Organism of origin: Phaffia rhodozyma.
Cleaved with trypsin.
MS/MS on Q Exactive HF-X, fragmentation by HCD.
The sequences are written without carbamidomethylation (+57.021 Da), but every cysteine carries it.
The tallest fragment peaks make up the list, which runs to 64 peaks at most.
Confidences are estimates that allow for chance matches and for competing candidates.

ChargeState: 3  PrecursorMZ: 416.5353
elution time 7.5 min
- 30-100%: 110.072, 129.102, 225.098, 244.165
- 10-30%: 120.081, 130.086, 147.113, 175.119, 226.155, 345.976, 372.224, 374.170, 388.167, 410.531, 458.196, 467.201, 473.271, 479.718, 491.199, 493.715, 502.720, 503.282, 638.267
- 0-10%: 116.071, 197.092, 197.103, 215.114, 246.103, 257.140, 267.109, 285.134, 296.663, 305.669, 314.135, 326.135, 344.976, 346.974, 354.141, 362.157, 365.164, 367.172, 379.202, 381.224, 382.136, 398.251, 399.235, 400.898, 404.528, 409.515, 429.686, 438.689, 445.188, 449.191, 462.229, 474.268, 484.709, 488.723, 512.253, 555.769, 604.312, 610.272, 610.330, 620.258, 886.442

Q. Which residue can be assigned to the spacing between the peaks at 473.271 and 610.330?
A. The interval measures 137.059 and matches histidine (H), residue mass 137.059.

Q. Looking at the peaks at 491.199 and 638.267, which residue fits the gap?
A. Measured gap 147.068 versus residue mass 147.068: a match to phenylalanine (F).

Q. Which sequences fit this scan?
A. HSHEFHTGAPK
ID confidence: 0.99

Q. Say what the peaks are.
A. y1 = 147.113, y2 = 244.165, y4 = 372.224, y5 = 473.271, y6 = 610.330, y6²⁺ = 305.669, y7²⁺ = 379.202, y8 = 886.442, y9²⁺ = 512.253, y10²⁺ = 555.769, b2 = 225.098, b3 = 362.157, b4 = 491.199, b4²⁺ = 246.103, b5 = 638.267, b6²⁺ = 388.167, b7²⁺ = 438.689, b8²⁺ = 467.201, b9²⁺ = 502.720, y1-H2O = 129.102, y1-NH3 = 130.086, y2-H2O = 226.155, y6-H2O²⁺ = 296.663, b5-H2O = 620.258, b7-H2O²⁺ = 429.686, b8-H2O²⁺ = 458.196, b9-H2O²⁺ = 493.715, a2 = 197.103, a5 = 610.272, precursor-H2O³⁺ = 410.531, internal FH-CO = 257.140, internal HE = 267.109, internal FH = 285.134, internal SHE = 354.141, internal HTGA = 367.172, imm(H) = 110.072, imm(F) = 120.081

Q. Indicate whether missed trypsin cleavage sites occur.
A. No, none.

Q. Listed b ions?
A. b2, b3, b4, b5, b6, b7, b8 and b9.

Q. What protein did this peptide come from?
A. Allergen (A0A0F7SFI5), residues 199 to 209.

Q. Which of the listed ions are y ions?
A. y1, y2, y4, y5, y6, y7, y8, y9 and y10.